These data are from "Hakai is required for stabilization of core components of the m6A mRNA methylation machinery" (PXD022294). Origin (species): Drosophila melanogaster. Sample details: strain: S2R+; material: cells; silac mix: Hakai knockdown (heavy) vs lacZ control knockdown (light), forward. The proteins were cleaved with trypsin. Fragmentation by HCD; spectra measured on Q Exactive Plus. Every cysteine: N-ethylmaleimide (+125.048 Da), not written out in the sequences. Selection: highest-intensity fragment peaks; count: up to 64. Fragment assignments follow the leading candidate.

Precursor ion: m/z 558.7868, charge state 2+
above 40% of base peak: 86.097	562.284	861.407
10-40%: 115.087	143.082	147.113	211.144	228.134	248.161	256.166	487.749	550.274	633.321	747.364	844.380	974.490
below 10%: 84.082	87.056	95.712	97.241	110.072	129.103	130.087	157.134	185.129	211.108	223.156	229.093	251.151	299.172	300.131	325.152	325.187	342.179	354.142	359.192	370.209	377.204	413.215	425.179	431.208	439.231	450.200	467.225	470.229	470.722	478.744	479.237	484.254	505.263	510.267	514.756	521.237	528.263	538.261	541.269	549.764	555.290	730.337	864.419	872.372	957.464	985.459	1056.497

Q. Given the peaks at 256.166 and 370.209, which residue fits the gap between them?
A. The interval measures 114.043 and matches asparagine (N), residue mass 114.043.

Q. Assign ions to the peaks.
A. 147.113 y1 +K; 248.161 y2 +T; 377.204 y3 +E; 505.263 y4 +Q; 562.284 y5 +G; 633.321 y6 +A; 747.364 y7 +N; 861.407 y8 +N; 431.208 y8^2; 974.490 y9 +L; 487.749 y9^2; 143.082 b2 +AA; 256.166 b3 +L; 370.209 b4 +N; 484.254 b5 +N; 555.290 b6 +A; 129.103 y1-H2O; 130.087 y1-NH3; 359.192 y3-H2O; 730.337 y7-NH3; 844.380 y8-NH3; 957.464 y9-NH3; 478.744 y9-H2O^2; 479.237 y9-NH3^2; 514.756 y10-NH3^2; 467.225 b5-NH3; 538.261 b6-NH3; 115.087 a2; 550.274 precursor-NH3^2; 157.134 internal-AL-CO; 185.129 internal-AL; 228.134 internal-LN; 229.093 internal-NN; 299.172 internal-ALN; 300.131 internal-NNA; 342.179 internal-LNN; 413.215 internal-ALNN; 84.082 immonium K-NH3; 86.097 immonium L/I; 87.056 immonium N

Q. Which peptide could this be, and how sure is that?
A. AALNNAGQETK
Match confidence: very strong

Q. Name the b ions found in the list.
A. b2, b3, b4, b5 and b6.

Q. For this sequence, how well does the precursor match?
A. The theoretical value, m/z 558.7858, yields a relative error of +1.7 ppm.

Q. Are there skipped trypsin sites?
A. Count: 0.

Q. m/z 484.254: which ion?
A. The annotation at m/z 484.254 is b5, which stands for the first 5 residues (AALNN), charge 1+.